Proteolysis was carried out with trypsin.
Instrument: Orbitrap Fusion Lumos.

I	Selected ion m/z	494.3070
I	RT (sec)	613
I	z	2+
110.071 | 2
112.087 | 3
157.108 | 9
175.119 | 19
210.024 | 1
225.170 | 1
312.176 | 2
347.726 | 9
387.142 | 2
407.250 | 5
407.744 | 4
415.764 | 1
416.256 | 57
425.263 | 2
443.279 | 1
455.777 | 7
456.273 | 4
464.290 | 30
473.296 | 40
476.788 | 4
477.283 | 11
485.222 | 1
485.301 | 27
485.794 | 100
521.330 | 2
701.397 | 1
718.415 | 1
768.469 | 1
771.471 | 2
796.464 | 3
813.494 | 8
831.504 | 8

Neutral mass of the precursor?
The m/z less the proton mass (1.00728), all multiplied by 2, is 986.599 Da.

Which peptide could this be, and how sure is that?
#1 RLHRIHR (almost certain)

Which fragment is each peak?
110.071 = immonium H, 112.087 = immonium R-NH3, 157.108 = y1-H2O, 175.119 = y1, 312.176 = y2, 407.250 = b3, 407.744 = y6-NH3++, 416.256 = y6++, 425.263 = y3, 485.301 = precursor-H2O++, 485.794 = precursor-NH3++, 701.397 = y5-NH3, 718.415 = y5, 796.464 = b6-NH3, 813.494 = b6, 831.504 = y6

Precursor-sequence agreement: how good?
Theory gives m/z 494.3072; the error is then -0.4 ppm.